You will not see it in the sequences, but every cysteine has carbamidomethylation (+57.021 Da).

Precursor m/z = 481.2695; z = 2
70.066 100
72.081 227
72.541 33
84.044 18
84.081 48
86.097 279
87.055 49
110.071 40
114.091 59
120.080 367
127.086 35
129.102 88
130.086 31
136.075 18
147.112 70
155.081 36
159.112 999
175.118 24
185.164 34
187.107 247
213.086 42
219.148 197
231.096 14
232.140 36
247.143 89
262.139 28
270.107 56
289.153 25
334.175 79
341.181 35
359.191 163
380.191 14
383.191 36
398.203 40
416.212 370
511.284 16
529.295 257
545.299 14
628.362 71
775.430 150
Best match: SVFVIGPDK
Reliability: 0.99
Mods: none | Share of listed intensity explained: 92% | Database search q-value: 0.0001 | Species: Nitrospira moscoviensis
Peaks accounted for: 159.112 a2 | 416.212 y4 | 120.080 imm. F | 86.097 imm. L/I | 529.295 y5 | 187.107 b2 | 72.081 imm. V | 219.148 internal-VF-CO | 359.191 y3 | 775.430 y7 | 70.066 imm. P | 247.143 internal-VF | 129.102 y1-H2O | 334.175 b3 | 628.362 y6 | 147.112 y1 | 270.107 internal-GPD | 84.081 imm. K-NH3 | 213.086 internal-PD | 398.203 y4-H2O | 383.191 internal-IGPD | 155.081 internal-GP | 127.086 internal-GP-CO | 341.181 y3-H2O | 130.086 y1-NH3 | 262.139 y2 | 511.284 y5-H2O

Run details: The sample under study is from Nitrospira moscoviensis. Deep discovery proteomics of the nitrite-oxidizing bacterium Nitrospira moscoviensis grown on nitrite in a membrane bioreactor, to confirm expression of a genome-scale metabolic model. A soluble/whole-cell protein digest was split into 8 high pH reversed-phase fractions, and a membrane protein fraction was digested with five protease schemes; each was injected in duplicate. Conditions of this sample: run type: fraction series; strain: M-1; genome: NZ_CP011801.1; material: cells; medium: NOB mineral salts medium with nitrite; setting: membrane bioreactor, steady state; extract: soluble protein fraction, high pH reversed-phase fractionated; fraction: high pH fraction 4. For digestion, trypsin was used. Tandem mass spectra were obtained on Q Exactive.